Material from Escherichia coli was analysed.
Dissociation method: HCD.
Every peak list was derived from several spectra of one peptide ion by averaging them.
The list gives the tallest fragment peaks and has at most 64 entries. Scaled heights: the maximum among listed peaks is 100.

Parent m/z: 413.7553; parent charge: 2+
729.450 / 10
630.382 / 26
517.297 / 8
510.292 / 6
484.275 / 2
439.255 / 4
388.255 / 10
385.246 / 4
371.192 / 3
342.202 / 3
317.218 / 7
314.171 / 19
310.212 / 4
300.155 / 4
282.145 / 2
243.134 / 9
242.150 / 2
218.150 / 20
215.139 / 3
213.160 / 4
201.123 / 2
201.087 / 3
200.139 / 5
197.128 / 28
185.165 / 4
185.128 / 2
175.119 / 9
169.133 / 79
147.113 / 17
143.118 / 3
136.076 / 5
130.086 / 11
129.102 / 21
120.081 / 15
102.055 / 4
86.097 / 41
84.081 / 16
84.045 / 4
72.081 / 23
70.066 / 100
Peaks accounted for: 70.066 (P immonium); 72.081 (V immonium); 84.045 (E-18 immonium); 84.081 (K-17 immonium); 86.097 (L/I immonium); 102.055 (E immonium); 129.102 (y1-18); 130.086 (y1-17); 147.113 (y1); 169.133 (a2); 185.165 (int(VL-28)); 197.128 (b2); 200.139 (y2-18); 201.087 (int(EA)); 201.123 (y2-17); 213.160 (int(VL)); 215.139 (int(LE-28)); 218.150 (y2); 242.150 (int(AVA)); 243.134 (int(LE)); 282.145 (int(EAV-18)); 300.155 (int(EAV)); 310.212 (b3); 314.171 (int(LEA)); 317.218 (y3); 342.202 (int(VLE)); 371.192 (int(EAVA)); 388.255 (y4); 439.255 (b4); 510.292 (b5); 517.297 (y5); 630.382 (y6); 729.450 (y7)
Candidate peptides:
1. PVLEAVAK - firm, 99%
Intensity explained: 92%
From protein: Chaperonin GroEL (groEL, P0A6F5)
Location: 235-242
Species: Escherichia coli
Residues the ladder does not order: none